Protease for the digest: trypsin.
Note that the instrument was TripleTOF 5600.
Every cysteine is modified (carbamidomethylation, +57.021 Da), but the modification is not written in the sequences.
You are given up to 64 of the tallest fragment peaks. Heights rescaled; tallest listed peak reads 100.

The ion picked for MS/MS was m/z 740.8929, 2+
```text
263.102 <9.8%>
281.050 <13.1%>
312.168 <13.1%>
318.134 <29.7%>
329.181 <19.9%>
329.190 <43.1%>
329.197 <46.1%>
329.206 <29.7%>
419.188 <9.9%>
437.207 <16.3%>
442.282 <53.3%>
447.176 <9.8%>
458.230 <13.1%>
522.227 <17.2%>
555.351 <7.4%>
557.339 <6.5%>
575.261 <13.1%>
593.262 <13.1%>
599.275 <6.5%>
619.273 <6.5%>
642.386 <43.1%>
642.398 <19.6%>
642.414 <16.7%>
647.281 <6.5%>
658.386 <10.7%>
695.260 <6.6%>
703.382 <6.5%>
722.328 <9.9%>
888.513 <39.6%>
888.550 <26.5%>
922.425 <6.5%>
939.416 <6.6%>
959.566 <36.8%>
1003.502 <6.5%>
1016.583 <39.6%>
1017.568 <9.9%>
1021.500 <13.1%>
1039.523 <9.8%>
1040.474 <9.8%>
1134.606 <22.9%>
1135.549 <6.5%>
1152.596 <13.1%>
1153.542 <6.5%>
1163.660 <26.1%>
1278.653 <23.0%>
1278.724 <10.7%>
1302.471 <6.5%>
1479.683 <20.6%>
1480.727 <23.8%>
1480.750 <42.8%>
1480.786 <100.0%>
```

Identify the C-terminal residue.
It is arginine (R).

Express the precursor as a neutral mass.
1479.771 Da [(m/z − 1.00728) × 2].

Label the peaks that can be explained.
329.190	y3 +PGR
442.282	y4 +L
555.351	y5 +L
642.398	y6 +S
888.513	y8 +FV
959.566	y9 +A
1016.583	y10 +G
1163.660	y11 +F
318.134	b3 +TTD
522.227	b5 +FG
593.262	b6 +A
1039.523	b10
1152.596	b11 +L
312.168	y3-17
722.328	b7-18
1021.500	b10-18
1480.786	p

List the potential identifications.
TTDFGAFVSLLPGR
Match confidence: firm, 99%

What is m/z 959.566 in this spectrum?
The peak at m/z 959.566 comes from y9, that is, the last 9 residues (AFVSLLPGR), charge 1+.